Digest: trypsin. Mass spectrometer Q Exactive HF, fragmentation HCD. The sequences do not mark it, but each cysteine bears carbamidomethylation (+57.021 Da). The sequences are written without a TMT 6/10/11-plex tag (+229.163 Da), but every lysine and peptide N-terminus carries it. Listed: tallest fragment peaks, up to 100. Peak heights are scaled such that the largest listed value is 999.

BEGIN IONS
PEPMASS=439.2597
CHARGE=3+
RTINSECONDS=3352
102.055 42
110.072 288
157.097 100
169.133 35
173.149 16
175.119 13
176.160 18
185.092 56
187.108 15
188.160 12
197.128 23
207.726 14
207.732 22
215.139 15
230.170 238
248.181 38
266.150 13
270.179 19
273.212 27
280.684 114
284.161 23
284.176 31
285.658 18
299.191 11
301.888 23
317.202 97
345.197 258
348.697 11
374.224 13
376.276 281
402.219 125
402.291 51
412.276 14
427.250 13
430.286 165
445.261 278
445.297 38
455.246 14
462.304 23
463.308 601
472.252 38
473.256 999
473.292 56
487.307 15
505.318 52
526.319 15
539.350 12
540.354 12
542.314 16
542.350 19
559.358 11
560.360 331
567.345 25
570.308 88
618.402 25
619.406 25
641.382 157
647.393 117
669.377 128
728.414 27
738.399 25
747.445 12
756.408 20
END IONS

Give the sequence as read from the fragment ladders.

The neutral mass is 1314.757 Da for the 3+ precursor at m/z 439.2597.

y ions, from the C-terminus, starting at water plus a proton (19.018):
y1 376.276: +357.258 = K(+229.16)
y2 463.308: +87.032 = S
y3 560.360: +97.052 = P
y4 647.393: +87.033 = S
Subtracting the last y ion from MH+: 668.37 = a gap, left open

b series, N-terminal end first, starting from the mass of a proton (1.007):
b1 345.197: +344.190 = a gap consistent with D, after taking off the terminal +229.16
b2 402.219: +57.022 = G
b3 473.256: +71.037 = A
b4 570.308: +97.052 = P
b5 669.377: +99.069 = V
b6 756.408: +87.031 = S
The gap from the last b ion to the whole peptide (MH+, less water) is 541.35, which corresponds to a gap, left open

Sequence with mass gaps: [gap 344.190]GAPVSPSK.

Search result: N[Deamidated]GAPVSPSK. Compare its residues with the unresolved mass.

Gap 344.190 -> [TMT6plex]-N[Deamidated] (344.190)
The whole peptide comes to 1314.755 Da, against 1314.757 measured.

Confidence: confident, 99%
Peak labels: 473.26 b3; 463.31 y2; 560.36 y3; 376.28 y1; 445.26 a3; 345.20 b1; 230.17 whole tag; 641.38 a5; 669.38 b5; 402.22 b2; 647.39 y4; 280.68 y3++; 157.10 internal SP-CO; 317.20 a1; 570.31 b4; 185.09 internal SP; 445.30 y2-H2O; 169.13 internal PV-CO; 728.41 a6; 738.40 b6-H2O; 284.16 internal PVS; 197.13 internal PV; 756.41 b6; 542.35 y3-H2O; 542.31 a4; 187.11 internal VS; 455.25 b3-H2O; 374.22 a2; 266.15 internal PVS-H2O